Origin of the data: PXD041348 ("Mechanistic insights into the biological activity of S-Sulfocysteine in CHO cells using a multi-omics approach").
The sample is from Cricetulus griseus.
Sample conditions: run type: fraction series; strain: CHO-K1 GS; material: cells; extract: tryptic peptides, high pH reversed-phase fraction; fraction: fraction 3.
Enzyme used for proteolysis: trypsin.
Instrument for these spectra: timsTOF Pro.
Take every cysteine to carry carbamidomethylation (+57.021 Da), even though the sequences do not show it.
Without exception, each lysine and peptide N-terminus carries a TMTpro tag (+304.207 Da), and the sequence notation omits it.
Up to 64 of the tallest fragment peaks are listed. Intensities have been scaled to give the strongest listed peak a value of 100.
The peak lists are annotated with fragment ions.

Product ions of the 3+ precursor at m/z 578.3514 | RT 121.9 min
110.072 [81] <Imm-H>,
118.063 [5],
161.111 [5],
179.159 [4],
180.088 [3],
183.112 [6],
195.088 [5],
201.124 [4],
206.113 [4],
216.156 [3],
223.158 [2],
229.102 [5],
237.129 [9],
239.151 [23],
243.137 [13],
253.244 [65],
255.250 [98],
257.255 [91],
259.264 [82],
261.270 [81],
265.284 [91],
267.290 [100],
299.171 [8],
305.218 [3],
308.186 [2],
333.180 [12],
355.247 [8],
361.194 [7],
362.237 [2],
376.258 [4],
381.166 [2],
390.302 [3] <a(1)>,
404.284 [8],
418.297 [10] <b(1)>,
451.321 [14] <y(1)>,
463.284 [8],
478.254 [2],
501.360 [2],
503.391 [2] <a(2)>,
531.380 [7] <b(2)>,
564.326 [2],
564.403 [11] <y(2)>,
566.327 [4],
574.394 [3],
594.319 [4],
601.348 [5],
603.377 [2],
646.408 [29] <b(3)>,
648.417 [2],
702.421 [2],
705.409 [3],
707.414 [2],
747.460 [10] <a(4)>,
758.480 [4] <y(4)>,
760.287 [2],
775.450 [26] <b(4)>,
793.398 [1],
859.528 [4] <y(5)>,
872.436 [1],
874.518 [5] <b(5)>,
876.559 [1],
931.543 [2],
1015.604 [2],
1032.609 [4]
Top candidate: LIDEVTGHLK
Confidence in the match: firm, 98%
Formula: C66[13C]14H135N15[15N]4O22
Monoisotopic mass: 1732.0380 Da
Precursor error: -3.3 ppm
Explained intensity: 20%
Cleavages seen: 8 of 9
Observed mass: 1732.032 Da
Specificity: one end was not made by the enzyme
Order taken from the database: G7-H8